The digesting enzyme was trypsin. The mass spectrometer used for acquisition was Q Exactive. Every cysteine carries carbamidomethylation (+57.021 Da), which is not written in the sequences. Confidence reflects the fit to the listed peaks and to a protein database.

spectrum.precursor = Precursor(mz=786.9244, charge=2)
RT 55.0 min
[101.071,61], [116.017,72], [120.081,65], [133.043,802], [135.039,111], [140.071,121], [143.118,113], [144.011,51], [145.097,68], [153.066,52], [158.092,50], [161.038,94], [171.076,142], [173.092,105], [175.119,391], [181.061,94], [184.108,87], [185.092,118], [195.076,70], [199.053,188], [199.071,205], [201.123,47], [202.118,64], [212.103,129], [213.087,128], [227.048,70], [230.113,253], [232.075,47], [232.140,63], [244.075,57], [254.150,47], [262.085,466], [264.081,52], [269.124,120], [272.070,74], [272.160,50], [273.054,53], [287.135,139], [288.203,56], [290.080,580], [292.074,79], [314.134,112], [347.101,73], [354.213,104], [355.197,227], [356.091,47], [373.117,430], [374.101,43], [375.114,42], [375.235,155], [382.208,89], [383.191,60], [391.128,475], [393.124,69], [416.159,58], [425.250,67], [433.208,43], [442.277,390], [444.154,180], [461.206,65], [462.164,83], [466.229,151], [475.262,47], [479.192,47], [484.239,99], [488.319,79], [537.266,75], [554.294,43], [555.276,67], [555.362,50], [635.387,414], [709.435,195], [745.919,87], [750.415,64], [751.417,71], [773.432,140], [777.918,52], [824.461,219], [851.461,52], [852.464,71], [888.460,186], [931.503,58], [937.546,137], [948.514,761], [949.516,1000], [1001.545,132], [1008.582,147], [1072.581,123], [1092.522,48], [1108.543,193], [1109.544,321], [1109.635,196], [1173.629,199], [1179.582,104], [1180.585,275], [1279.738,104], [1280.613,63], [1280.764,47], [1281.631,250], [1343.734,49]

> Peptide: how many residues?
15 residues in total.

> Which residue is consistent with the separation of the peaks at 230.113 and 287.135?
Here the gap is 57.022, a match for glycine (G) with its residue mass of 57.021.

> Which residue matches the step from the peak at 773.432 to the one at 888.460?
The spacing of 115.028 matches aspartate (D), whose residue mass is 115.027.

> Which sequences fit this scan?
QTGITAIDAM[Oxidation]IPIGR, secure

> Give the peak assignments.
101.071 [a1]; 158.092 [y1-NH3]; 175.119 [y1]; 202.118 [a2]; 212.103 [b2-H2O]; 213.087 [b2-NH3]; 230.113 [b2]; 232.140 [y2]; 254.150 [int(TGI-H2O)]; 269.124 [b3-H2O]; 272.160 [int(TGI)]; 287.135 [b3]; 382.208 [b4-H2O]; 383.191 [b4-NH3]; 425.250 [y4-NH3]; 442.277 [y4]; 484.239 [b5-NH3]; 554.294 [b6-H2O]; 555.276 [b6-NH3]; 555.362 [y5]; 709.435 [y7-CH4SO]; 773.432 [y7]; 777.918 [precursor-H2O²⁺]; 824.461 [y8-CH4SO]; 888.460 [y8]; 937.546 [y9-CH4SO]; 1001.545 [y9]; 1008.582 [y10-CH4SO]; 1072.581 [y10]; 1109.635 [y11-CH4SO]; 1173.629 [y11]; 1279.738 [y13-CH4SO]; 1343.734 [y13]

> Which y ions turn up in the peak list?
y1, y2, y4, y5, y7, y8, y9, y10, y11 and y13.

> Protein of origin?
ATP synthase subunit alpha (atpA, Q31RF1), residues 148 to 162; the same sequence is also encoded elsewhere (other genes: 1).